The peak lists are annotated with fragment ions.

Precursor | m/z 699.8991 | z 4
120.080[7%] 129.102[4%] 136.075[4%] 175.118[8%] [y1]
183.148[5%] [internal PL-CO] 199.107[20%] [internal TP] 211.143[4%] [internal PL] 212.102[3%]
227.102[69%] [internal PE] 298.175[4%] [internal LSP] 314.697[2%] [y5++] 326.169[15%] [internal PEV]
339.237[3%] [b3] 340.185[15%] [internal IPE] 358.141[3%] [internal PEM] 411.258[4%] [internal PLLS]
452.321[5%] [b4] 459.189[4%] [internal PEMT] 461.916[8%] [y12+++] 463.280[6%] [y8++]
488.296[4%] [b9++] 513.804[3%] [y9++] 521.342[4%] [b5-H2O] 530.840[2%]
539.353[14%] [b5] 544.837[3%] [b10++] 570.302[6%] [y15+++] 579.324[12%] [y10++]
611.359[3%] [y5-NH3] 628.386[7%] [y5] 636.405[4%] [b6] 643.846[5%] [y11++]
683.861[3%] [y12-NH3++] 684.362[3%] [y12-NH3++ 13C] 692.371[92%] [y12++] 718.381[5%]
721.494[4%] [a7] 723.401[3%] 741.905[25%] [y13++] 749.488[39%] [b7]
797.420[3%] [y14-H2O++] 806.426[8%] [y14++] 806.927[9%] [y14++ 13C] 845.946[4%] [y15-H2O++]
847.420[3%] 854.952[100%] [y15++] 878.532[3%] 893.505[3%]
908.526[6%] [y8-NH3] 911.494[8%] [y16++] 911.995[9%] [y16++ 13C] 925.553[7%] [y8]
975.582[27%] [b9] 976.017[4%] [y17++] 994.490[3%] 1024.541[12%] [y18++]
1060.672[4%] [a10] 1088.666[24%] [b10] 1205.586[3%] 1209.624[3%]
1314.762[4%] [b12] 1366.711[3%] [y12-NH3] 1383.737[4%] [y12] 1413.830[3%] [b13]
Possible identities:
1) KPLLSPIPELPEVPEMTPSIPSIRR (prob. 99%)
Modifications: none; Chemical formula: C127H214N32O36S; Monoisotopic mass: 2795.5619 Da; Bond coverage: 17 of 24; Protein match: Cell division cycle-associated protein 2 (CDCA2, Q69YH5); Species: Homo sapiens; Measured neutral mass: 2795.567 Da; Residues the ladder does not order: K1-L3, P18-I20, P21-R24

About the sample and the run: Sample from Homo sapiens. The digestion used trypsin. Fragmentation = HCD.